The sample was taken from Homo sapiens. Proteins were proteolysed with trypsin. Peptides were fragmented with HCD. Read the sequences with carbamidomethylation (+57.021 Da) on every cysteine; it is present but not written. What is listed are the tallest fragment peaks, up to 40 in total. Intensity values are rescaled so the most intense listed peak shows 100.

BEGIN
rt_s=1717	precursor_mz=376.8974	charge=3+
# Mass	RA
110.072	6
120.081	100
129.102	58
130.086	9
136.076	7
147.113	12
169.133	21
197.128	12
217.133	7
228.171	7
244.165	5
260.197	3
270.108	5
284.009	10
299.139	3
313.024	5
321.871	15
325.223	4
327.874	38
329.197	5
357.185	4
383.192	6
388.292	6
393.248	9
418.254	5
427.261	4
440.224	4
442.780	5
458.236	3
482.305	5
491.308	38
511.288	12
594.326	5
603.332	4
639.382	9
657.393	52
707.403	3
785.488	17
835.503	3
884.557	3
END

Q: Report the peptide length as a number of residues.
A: 10 amino acid residues.

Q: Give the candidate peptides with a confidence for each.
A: FPVKPGDLKK
Conf.: near certain, 99%
Other candidates: none

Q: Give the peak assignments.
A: [(120.081, "immonium F"), (129.102, "y1-H2O"), (130.086, "y1-NH3"), (147.113, "y1"), (169.133, "int(PV-CO)"), (197.128, "int(PV)"), (217.133, "a2"), (228.171, "int(VK)"), (270.108, "int(PGD)"), (325.223, "int(PVK)"), (327.874, "y9 3+"), (329.197, "y6 2+"), (383.192, "int(PGDL)"), (388.292, "y3"), (393.248, "y7 2+"), (442.780, "y8 2+"), (482.305, "y9-H2O 2+"), (491.308, "y9 2+"), (511.288, "int(PGDLK)"), (594.326, "int(PVKPGD)"), (639.382, "y6-H2O"), (657.393, "y6"), (785.488, "y7"), (884.557, "y8")]